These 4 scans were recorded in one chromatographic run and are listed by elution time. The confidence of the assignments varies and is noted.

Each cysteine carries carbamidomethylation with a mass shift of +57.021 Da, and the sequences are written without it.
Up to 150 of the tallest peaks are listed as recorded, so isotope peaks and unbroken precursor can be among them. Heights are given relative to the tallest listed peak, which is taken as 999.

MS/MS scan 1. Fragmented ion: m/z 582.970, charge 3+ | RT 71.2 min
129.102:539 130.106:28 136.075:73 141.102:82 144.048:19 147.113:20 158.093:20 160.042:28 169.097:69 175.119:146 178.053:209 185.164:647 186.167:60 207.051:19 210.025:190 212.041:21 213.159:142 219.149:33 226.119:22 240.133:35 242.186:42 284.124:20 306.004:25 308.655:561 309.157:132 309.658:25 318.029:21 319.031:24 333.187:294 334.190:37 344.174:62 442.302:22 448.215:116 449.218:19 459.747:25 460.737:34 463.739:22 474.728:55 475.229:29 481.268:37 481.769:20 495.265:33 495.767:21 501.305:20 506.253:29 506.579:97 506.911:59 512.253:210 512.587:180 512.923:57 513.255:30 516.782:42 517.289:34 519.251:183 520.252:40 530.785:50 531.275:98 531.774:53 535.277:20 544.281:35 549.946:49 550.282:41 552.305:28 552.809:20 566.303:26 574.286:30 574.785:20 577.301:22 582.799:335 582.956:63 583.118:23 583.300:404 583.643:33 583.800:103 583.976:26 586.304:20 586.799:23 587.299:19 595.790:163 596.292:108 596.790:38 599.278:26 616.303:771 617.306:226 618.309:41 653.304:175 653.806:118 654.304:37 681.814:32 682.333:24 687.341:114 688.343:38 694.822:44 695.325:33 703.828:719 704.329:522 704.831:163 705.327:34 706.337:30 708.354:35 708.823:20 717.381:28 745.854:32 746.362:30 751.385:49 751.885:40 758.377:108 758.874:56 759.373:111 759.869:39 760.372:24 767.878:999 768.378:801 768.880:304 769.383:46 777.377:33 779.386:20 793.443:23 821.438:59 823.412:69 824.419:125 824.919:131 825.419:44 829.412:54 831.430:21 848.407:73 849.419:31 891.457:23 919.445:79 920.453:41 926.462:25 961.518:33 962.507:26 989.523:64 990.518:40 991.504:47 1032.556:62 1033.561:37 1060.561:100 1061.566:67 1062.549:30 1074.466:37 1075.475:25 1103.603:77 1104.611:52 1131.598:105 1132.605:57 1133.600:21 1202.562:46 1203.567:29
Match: VIKTDELPAAAPADSAR + a sodium ion in place of a proton (+21.982 Da) (site open)
Match probability: 90%
What each peak is: 175.119 -> y1 | 333.187 -> y3 | 448.215 -> y4 | 519.251 -> y5 | 616.303 -> y6 | 308.655 -> y6²⁺ | 687.341 -> y7 | 344.174 -> y7²⁺ | 758.377 -> y8 | 829.412 -> y9 | 926.462 -> y10 | 463.739 -> y10²⁺ | 595.790 -> y12²⁺ | 653.304 -> y13²⁺ | 703.828 -> y14²⁺ | 767.878 -> y15²⁺ | 512.253 -> y15³⁺ | 824.419 -> y16²⁺ | 549.946 -> y16³⁺ | 213.159 -> b2 | 442.302 -> b4 | 708.354 -> b6 | 821.438 -> b7 | 459.747 -> b8²⁺ | 989.523 -> b9 | 495.265 -> b9²⁺ | 1060.561 -> b10 | 530.785 -> b10²⁺ | 1131.598 -> b11 | 566.303 -> b11²⁺ | 158.093 -> y1-NH3 | 599.278 -> y6-NH3 | 694.822 -> y14-H2O²⁺ | 185.164 -> a2 | 793.443 -> a7 | 1103.603 -> a11 | 141.102 -> int. PA-CO | 169.097 -> int. PA | 240.133 -> int. PAA | 242.186 -> int. IK | 284.124 -> int. PAD | 186.167 -> a2 M+1 | 309.157 -> y6²⁺ M+1 | 309.658 -> y6²⁺ M+2 | 334.190 -> y3 M+1 | 449.218 -> y4 M+1 | 495.767 -> b9²⁺ M+1 | 512.587 -> y15³⁺ M+1 | 512.923 -> y15³⁺ M+2 | 513.255 -> y15³⁺ M+3 | 520.252 -> y5 M+1 | 550.282 -> y16³⁺ M+1 | 596.292 -> y12²⁺ M+1 | 596.790 -> y12²⁺ M+2 | 617.306 -> y6 M+1 | 618.309 -> y6 M+2 | 653.806 -> y13²⁺ M+1 | 654.304 -> y13²⁺ M+2 | 688.343 -> y7 M+1 | 695.325 -> y14-H2O²⁺ M+1 | 704.329 -> y14²⁺ M+1 | 704.831 -> y14²⁺ M+2 | 705.327 -> y14²⁺ M+3 | 768.378 -> y15²⁺ M+1 | 768.880 -> y15²⁺ M+2 | 769.383 -> y15²⁺ M+3 | 824.919 -> y16²⁺ M+1 | 825.419 -> y16²⁺ M+2 | 990.518 -> b9 M+1 | 1061.566 -> b10 M+1 | 1104.611 -> a11 M+1 | 1132.605 -> b11 M+1 | 1133.600 -> b11 M+2

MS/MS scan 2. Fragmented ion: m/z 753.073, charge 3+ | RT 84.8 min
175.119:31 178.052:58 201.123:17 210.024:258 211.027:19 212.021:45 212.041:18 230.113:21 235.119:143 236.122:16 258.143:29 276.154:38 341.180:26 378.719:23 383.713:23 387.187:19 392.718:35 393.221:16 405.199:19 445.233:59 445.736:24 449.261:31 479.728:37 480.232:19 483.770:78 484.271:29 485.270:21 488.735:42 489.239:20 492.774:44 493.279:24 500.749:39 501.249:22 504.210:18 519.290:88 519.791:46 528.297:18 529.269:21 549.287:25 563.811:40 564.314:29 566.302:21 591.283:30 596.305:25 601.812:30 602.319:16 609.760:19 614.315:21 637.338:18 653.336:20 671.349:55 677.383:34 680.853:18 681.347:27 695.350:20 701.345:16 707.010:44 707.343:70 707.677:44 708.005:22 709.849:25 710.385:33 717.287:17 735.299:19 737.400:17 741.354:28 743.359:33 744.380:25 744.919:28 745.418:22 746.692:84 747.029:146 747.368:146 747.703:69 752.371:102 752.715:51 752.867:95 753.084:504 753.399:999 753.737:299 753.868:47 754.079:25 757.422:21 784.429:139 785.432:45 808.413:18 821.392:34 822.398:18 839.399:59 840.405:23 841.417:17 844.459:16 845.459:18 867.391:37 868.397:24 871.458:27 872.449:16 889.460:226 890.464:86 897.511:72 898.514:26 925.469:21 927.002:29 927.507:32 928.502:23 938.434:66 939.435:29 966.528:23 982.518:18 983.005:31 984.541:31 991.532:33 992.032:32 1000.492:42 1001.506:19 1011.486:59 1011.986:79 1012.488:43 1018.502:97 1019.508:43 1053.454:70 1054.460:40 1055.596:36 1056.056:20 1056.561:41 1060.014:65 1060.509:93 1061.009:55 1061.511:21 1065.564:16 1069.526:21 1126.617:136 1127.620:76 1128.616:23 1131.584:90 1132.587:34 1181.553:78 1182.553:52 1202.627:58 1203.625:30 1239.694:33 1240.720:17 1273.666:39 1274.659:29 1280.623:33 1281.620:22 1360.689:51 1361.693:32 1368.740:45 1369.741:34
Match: unassigned

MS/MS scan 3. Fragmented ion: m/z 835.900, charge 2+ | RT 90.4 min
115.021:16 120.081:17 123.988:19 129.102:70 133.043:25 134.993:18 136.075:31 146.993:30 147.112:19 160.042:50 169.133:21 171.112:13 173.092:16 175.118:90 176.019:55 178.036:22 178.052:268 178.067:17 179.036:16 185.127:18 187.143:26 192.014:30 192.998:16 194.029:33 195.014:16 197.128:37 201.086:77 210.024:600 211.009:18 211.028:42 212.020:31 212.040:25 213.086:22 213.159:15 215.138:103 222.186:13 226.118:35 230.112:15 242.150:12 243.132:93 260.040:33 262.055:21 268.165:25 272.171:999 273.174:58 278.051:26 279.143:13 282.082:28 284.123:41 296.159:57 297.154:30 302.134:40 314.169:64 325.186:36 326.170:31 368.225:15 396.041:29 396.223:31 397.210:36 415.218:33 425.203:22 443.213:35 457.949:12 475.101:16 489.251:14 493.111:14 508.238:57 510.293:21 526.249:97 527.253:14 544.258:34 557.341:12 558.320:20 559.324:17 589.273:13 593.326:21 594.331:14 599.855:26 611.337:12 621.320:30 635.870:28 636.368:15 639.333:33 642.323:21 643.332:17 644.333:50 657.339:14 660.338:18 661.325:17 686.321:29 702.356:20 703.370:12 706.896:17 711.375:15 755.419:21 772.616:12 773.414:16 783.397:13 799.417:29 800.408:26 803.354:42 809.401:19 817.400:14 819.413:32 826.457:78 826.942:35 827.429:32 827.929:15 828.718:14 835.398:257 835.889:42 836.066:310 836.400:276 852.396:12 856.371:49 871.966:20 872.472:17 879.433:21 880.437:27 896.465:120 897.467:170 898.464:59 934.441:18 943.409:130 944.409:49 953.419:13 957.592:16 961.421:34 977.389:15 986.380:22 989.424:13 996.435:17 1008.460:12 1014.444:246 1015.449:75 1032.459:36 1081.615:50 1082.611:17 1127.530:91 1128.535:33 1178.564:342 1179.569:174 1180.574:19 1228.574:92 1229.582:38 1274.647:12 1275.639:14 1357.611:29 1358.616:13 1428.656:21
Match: unknown

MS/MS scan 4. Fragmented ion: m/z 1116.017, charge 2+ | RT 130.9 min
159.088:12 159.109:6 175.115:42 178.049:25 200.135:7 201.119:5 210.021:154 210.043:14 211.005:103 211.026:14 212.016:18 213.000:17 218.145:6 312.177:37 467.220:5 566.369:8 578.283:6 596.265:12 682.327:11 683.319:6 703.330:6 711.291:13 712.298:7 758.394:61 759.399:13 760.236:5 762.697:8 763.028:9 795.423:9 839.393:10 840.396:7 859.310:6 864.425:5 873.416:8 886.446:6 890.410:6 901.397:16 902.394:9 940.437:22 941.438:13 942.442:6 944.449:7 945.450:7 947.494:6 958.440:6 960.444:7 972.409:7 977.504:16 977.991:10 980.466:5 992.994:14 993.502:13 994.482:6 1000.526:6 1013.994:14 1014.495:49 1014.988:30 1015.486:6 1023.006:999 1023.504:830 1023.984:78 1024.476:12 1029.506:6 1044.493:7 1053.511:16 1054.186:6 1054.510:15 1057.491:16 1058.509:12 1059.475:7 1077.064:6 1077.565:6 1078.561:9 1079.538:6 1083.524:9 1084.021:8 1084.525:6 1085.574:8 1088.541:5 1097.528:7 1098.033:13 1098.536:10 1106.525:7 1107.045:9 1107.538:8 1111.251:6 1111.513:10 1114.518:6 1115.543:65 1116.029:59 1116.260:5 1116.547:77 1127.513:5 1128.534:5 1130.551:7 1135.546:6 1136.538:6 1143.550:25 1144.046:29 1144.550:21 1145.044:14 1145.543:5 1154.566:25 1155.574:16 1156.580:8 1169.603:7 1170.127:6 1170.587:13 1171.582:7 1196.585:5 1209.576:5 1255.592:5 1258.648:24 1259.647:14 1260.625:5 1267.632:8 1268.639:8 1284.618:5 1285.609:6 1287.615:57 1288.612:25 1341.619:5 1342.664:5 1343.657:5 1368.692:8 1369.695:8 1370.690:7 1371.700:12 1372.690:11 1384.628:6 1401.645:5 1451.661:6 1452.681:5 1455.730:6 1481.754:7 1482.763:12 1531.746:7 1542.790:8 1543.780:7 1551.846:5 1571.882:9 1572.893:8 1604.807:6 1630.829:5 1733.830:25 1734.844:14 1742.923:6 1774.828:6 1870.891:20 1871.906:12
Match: DCM[Oxidation]EHAVLPVDGATLAEVMR via the M+1 peak
Match probability: 50%
Other contenders: DCMEH[Oxidation]AVLPVDGATLAEVMR via the M+1 peak, 5%
These differ only in where the modification sits.
What each peak is for the first candidate: 947.494 -> y9 | 1258.648 -> y12 | 977.991 -> y18²⁺ | 760.236 -> b6 | 859.310 -> b7 | 972.409 -> b8 | 1083.524 -> precursor-CH4SO²⁺ | 1106.525 -> precursor-H2O²⁺ | 1084.021 -> precursor-CH4SO²⁺ M+1 | 1084.525 -> precursor-CH4SO²⁺ M+2 | 1259.647 -> y12 M+1

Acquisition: The study covers Homo sapiens and Mus musculus. The proteins had been digested by trypsin. Recorded on Q Exactive.